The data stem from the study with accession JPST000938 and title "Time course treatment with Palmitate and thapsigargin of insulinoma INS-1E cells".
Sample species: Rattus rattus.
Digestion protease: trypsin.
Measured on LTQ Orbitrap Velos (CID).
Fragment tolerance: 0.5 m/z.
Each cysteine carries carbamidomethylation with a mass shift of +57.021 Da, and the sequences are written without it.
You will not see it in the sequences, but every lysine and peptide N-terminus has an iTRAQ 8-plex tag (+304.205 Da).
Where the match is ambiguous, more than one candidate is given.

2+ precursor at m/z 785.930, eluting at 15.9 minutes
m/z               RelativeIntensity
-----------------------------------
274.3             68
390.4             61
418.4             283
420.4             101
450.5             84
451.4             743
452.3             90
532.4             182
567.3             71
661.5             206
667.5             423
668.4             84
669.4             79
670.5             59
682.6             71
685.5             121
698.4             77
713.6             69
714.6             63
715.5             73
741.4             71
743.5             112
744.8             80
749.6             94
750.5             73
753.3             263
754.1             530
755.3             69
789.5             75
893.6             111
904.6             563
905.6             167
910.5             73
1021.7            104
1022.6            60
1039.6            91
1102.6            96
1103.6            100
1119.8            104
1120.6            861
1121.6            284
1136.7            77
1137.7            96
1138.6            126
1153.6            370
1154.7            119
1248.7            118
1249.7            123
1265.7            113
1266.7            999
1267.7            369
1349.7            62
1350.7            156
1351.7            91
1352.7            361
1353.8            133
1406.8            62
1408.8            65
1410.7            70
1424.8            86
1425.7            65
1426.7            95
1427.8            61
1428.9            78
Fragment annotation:
451.4  y1+
667.5  y3+
910.5  y5+
1039.6  y6+
1153.6  y7+
418.4  b1+
532.4  b2+
661.5  b3+
789.5  b4+
904.6  b5+
1120.6  b7+
893.6  y5-NH3+
1136.7  y7-NH3+
1102.6  b7-H2O+
1103.6  b7-NH3+
390.4  a1+
452.3  y1+ M+1
668.4  y3+ M+1
905.6  b5+ M+1
1121.6  b7+ M+1
1154.7  y7+ M+1
Peptide matches:
- LNEQDTDK [0.99]
Modified residues: only the fixed ones
Chemical formula: C52[13C]14H111N17[15N]2O24
Calculated mass: 1569.8460 Da
Share of listed intensity explained: 46%
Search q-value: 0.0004
From protein: Pleckstrin homology domain containing A6 (Plekha6, A0A8I6AI30)
Position in protein: 597-604
Neutral mass: 1569.845 Da